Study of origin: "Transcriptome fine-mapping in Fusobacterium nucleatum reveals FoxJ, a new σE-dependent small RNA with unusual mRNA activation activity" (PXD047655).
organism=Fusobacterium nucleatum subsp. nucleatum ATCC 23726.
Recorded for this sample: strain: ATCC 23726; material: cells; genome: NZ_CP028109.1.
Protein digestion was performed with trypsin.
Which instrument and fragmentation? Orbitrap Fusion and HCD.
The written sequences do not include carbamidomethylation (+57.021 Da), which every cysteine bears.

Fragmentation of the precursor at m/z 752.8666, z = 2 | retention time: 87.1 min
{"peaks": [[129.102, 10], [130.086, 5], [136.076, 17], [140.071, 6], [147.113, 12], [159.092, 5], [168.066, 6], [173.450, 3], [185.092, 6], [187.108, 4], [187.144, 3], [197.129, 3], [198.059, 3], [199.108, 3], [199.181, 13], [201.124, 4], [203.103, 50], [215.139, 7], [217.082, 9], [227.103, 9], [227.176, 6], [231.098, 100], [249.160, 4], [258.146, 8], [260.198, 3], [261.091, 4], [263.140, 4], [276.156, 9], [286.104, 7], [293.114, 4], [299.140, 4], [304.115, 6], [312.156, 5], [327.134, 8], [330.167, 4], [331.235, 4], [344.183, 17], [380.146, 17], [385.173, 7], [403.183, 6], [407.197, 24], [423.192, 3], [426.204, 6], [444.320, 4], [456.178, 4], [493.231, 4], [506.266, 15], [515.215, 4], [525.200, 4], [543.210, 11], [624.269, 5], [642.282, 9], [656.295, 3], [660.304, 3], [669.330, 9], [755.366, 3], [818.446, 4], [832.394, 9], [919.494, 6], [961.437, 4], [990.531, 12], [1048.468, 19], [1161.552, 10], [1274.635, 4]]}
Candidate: TEILSEYYVMEK
Estimated probability: 99%
Not ruled out: none in contention
Modified residues: none | Elemental formula: C68H105N13O23S | Calculated monoisotopic mass: 1503.7167 Da | Precursor mass error: +1.3 ppm | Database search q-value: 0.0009 | Observed mass: 1503.719 Da | Termini: one end was not made by the enzyme
Peaks accounted for:
ion	m/z
y1-H2O	129.10
y1-NH3	130.09
imm Y	136.08
y1	147.11
internal IL-CO	199.18
internal LS	201.12
a2	203.10
internal SE	217.08
internal IL	227.18
b2	231.10
y2-H2O	258.15
internal ME	261.09
internal YV	263.14
y2	276.16
internal EY	293.11
internal YY-CO	299.14
internal LSE-H2O	312.16
internal YY	327.13
internal LSE	330.17
b3	344.18
internal SEY	380.15
y3	407.20
internal YYV	426.20
internal EYY	456.18
internal LSEY	493.23
y4	506.27
internal SEYY	543.21
y5	669.33
y6	832.39
y7	961.44
y8	1048.47
y9	1161.55
y10	1274.64